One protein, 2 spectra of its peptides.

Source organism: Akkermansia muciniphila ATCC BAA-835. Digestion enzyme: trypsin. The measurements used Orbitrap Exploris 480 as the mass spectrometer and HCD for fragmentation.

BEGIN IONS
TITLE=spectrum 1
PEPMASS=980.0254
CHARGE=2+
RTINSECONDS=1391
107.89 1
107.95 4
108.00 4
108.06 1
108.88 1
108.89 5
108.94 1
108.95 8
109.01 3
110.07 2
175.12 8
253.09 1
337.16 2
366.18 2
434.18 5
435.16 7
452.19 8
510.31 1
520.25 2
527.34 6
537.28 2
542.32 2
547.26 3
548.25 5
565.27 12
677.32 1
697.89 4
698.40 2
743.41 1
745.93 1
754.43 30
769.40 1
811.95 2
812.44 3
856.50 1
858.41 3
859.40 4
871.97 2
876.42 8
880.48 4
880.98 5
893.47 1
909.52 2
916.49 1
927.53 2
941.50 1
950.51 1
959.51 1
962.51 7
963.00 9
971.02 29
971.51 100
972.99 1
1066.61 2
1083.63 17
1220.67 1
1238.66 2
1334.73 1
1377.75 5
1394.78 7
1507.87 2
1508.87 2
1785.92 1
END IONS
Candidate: QAHDIPVDNIISEPVRR
Posterior probability: 0.99
Not ruled out: n/a
Ions assigned:
imm(H): 110.07
y1+: 175.12
int(HD): 253.09
b3+: 337.16
int(HDI): 366.18
b4-H2O+: 434.18
b4-NH3+: 435.16
b4+: 452.19
y4-NH3+: 510.31
y4+: 527.34
a5+: 537.28
y9++: 542.32
b5-H2O+: 547.26
b5-NH3+: 548.25
b5+: 565.27
y12++: 697.89
y6+: 743.41
y13++: 754.43
y14++: 811.95
y14++ M+1: 812.44
y7+: 856.50
b8-H2O+: 858.41
b8-NH3+: 859.40
y15-NH3++: 871.97
b8+: 876.42
y15++: 880.48
y15++ M+1: 880.98
precursor-H2O++: 971.02
precursor-NH3++: 971.51
y9-NH3+: 1066.61
y9+: 1083.63
y12-NH3+: 1377.75
y12+: 1394.78

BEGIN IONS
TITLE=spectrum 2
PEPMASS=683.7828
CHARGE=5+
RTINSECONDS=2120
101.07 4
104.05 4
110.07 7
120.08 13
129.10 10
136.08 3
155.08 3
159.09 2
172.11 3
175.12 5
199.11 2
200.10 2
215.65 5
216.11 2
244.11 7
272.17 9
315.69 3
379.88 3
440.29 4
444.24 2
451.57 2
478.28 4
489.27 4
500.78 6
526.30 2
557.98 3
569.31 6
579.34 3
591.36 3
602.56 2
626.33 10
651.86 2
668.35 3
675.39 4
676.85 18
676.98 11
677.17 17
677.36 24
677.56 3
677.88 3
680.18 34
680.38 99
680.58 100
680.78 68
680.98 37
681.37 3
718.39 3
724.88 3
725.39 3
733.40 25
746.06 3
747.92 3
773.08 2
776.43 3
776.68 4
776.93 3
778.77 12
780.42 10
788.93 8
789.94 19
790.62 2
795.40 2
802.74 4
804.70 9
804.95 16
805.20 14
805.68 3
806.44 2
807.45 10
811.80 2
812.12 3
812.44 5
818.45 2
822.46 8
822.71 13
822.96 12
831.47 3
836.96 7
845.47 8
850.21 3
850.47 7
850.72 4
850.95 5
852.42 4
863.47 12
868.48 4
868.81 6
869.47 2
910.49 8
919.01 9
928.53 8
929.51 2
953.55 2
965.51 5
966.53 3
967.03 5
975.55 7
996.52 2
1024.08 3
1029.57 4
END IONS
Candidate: QAIDRLDGLVPRQNIFILTNHLQEAEVRR
Posterior probability: 0.99
Not ruled out: n/a
Ions assigned:
a1+: 101.07
imm(H): 110.07
imm(F): 120.08
a2+: 172.11
y1+: 175.12
b2+: 200.10
y3++: 215.65
y5++: 315.69
y9+++: 379.88
y7++: 444.24
y11+++: 451.57
y12+++: 489.27
y8++: 500.78
y9++: 569.31
y10++: 626.33
y11-NH3++: 668.35
y11++: 676.85
precursor-H2O^5: 680.18
precursor-NH3^5: 680.38
precursor-NH3^5 M+1: 680.58
precursor-NH3^5 M+2: 680.78
precursor-NH3^5 M+3: 680.98
y12-NH3++: 724.88
y12-NH3++ M+1: 725.39
y12++: 733.40
y19+++: 778.77
b14-NH3++: 780.42
b14++: 788.93
y13++: 789.94
b7-NH3+: 795.40
b15-NH3++: 836.96
b15++: 845.47
b8-NH3+: 852.42
y14++: 863.47
y22+++: 868.48
b16-NH3++: 910.49
b16++: 919.01
b9-NH3+: 965.51
b17-NH3++: 967.03
b17++: 975.55

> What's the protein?
mannose-1-phosphate guanylyltransferase (Amuc_1192, B2URD2).

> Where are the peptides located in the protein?
QAIDRLDGLVPRQNIFILTNHLQEAEVRR (40-68), QAHDIPVDNIISEPVRR (69-85).

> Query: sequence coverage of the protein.
13% coverage, from 46 of 352 residues.